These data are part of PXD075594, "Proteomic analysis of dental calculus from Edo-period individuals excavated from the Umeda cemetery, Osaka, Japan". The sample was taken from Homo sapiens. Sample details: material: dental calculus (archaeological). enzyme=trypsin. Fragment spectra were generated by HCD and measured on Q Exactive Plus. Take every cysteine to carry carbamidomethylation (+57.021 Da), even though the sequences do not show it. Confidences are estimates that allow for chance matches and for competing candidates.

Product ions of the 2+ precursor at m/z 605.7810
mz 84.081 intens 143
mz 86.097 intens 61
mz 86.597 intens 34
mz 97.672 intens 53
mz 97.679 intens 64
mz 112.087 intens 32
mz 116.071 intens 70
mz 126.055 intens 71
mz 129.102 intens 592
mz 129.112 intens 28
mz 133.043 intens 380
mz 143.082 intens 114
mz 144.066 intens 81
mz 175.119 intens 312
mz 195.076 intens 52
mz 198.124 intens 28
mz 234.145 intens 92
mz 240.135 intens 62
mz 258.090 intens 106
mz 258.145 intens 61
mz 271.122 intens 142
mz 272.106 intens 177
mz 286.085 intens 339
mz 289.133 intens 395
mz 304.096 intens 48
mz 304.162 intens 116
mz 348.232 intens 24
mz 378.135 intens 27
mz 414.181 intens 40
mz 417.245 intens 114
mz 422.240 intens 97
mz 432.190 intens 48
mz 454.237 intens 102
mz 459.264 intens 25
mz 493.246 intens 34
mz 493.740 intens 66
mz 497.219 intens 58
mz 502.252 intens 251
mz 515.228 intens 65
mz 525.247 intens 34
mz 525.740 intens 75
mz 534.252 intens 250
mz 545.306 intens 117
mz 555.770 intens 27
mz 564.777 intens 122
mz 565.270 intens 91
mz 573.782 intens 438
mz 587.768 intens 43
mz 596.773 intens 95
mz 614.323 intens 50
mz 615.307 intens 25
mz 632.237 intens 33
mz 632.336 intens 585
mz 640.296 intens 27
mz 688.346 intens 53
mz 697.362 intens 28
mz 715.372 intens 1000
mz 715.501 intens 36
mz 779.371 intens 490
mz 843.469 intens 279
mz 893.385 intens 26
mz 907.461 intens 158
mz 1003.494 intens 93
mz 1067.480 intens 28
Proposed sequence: [Acetyl]-TCKM[Oxidation]SQLER, 99%
Share of listed intensity explained: 68%
Cleavages seen: 8 of 8
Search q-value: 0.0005
Protein match: Protein S100-A9 (S100A9, P06702)
Position in protein: 2-10
Species: Homo sapiens
Neutral mass: 1209.547 Da
Order not shown by the fragments: none
Explained peaks:
immonium K-NH3 84.08
immonium L/I 86.10
immonium R-NH3 112.09
a1 116.07
immonium R 129.11
immonium C(cam) 133.04
b1 144.07
y1 175.12
b2-H2O 286.09
b2 304.10
y2 304.16
b3-H2O 414.18
y3 417.25
y7-CH4SO²⁺ 422.24
b3 432.19
y7²⁺ 454.24
y8-CH4SO²⁺ 502.25
b4-CH4SO 515.23
y8-H2O²⁺ 525.25
y8-NH3²⁺ 525.74
y8²⁺ 534.25
y4 545.31
precursor-CH4SO²⁺ 573.78
precursor-H2O²⁺ 596.77
y5-H2O 614.32
y5-NH3 615.31
y5 632.34
y6-CH4SO 715.37
y6 779.37
y7-CH4SO 843.47
y7 907.46
y8-CH4SO 1003.49